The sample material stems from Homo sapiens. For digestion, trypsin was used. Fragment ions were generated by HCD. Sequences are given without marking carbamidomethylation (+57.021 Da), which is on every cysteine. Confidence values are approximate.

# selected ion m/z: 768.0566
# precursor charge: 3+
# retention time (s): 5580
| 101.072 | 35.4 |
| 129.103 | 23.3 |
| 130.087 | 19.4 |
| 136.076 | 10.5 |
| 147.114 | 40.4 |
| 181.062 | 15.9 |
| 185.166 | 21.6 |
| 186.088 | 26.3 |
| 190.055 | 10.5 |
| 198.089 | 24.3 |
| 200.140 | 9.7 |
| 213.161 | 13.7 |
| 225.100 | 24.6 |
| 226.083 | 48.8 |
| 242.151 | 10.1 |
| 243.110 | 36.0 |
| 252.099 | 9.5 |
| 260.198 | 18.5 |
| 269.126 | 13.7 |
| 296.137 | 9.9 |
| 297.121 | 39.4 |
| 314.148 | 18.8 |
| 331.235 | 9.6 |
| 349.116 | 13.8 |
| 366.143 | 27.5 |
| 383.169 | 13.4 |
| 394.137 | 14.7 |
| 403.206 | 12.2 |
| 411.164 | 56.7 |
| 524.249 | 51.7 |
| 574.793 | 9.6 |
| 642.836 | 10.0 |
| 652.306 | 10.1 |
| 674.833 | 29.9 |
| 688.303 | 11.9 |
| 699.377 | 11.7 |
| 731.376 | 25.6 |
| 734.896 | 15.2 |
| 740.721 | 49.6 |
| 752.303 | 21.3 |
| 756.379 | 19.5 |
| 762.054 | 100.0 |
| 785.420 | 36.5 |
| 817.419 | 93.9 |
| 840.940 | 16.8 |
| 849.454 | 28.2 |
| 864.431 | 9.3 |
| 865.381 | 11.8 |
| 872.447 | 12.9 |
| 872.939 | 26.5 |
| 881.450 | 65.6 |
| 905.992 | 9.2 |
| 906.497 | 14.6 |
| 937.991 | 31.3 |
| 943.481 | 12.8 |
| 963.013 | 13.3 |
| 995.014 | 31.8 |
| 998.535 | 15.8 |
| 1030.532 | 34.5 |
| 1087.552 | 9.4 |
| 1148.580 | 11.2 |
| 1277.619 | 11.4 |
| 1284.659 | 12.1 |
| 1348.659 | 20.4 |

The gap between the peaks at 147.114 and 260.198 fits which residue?
The spacing comes out at 113.084. That corresponds to leucine or isoleucine (L/I), residue mass 113.084.

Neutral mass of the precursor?
Using (m/z − 1.00728) × 3, the mass is 2301.148 Da.

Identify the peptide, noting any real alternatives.
QNANLQTAIAEAEQRGEM[+15.9949]ALK
Confidence: near certain, 99%

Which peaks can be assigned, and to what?
147.114: y1, 260.198: y2, 331.235: y3, 1148.580: y10, 574.793: y10^2+, 1277.619: y11, 1348.659: y12, 674.833: y12^2+, 731.376: y13^2+, 817.419: y15^2+, 881.450: y16^2+, 937.991: y17^2+, 995.014: y18^2+, 1030.532: y19^2+, 1087.552: y20^2+, 243.110: b2, 314.148: b3, 129.103: y1-H2O, 130.087: y1-NH3, 1284.659: y12-CH4SO, 642.836: y12-CH4SO^2+, 699.377: y13-CH4SO^2+, 785.420: y15-CH4SO^2+, 849.454: y16-CH4SO^2+, 872.447: y16-H2O^2+, 872.939: y16-NH3^2+, 905.992: y17-CH4SO^2+, 963.013: y18-CH4SO^2+, 998.535: y19-CH4SO^2+, 225.100: b2-H2O, 226.083: b2-NH3, 296.137: b3-H2O, 297.121: b3-NH3, 411.164: b4-NH3, 524.249: b5-NH3, 652.306: b6-NH3, 101.072: a1, 762.054: p-H2O^3+, 186.088: internal-NA, 242.151: internal-LQ, 906.497: y17-CH4SO^2+ M+1

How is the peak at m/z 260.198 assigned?
m/z 260.198 represents y2, namely the last 2 residues (LK), charge 1+.